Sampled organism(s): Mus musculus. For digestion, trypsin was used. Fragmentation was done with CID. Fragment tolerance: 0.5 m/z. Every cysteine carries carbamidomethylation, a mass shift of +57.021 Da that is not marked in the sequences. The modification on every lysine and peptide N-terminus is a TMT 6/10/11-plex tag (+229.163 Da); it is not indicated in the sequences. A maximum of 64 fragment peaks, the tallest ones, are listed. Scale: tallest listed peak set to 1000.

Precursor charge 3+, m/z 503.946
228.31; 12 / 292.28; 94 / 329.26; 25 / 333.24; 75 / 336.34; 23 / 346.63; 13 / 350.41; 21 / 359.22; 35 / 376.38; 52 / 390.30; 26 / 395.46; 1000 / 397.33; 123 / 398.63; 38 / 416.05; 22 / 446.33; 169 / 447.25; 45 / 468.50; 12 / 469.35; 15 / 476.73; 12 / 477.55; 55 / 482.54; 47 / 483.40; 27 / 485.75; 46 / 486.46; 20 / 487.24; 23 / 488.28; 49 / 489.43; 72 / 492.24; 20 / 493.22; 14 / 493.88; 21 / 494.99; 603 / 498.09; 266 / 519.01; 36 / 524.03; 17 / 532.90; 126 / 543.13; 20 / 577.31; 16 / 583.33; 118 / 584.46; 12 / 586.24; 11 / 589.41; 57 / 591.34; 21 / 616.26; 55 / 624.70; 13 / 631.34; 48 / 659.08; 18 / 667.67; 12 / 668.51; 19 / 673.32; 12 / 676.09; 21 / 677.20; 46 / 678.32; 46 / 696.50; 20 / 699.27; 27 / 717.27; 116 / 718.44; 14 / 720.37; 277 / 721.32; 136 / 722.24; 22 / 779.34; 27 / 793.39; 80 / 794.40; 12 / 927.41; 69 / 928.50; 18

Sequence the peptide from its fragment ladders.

Given a precursor m/z of 503.946 and a charge of 3+, the neutral mass equals 1508.816 Da.

Reading the y ions from the C-terminus, with water plus a proton (19.018) as the start:
y 333.24: +314.22 = a gap (could be Q + W, in either order)
y 446.33: +113.09 = L/I
y 583.33: +137.00 = H
y 696.50: +113.17 = L/I
y 793.39: +96.89 = P
Final y -> MH+: 716.43 = unidentified residues

b ladder from the N-terminus, baseline proton = 1.007:
b1 359.22: +358.21 = E with the terminal +229.16
b2 488.28: +129.06 = E
b3 616.26: +127.98 = Q
b4 717.27: +101.01 = T
b6 927.41: +210.14 = a gap (could be L/I + P, in either order)

The steps fix EEQTPLHL<314.22>, where a mass stands for residues that they leave open. Any L could be I.

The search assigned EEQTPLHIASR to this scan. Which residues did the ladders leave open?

314.22 = ASR (calculated 314.170)
Peptide mass: 1508.815 Da (calculated).

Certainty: secure, 99%
Interpreted peaks: {"292.28": "y5 2+", "333.24": "y3", "359.22": "b1", "397.33": "y7 2+", "446.33": "y4", "447.25": "y4 M+1", "488.28": "b2", "498.09": "p-H2O 3+", "532.90": "b7 2+", "583.33": "y5", "584.46": "y5 M+1", "589.41": "b8 2+", "616.26": "b3", "696.50": "y6", "699.27": "b4-H2O", "717.27": "b4", "718.44": "b4 M+1", "793.39": "y7", "794.40": "y7 M+1", "927.41": "b6", "928.50": "b6 M+1"}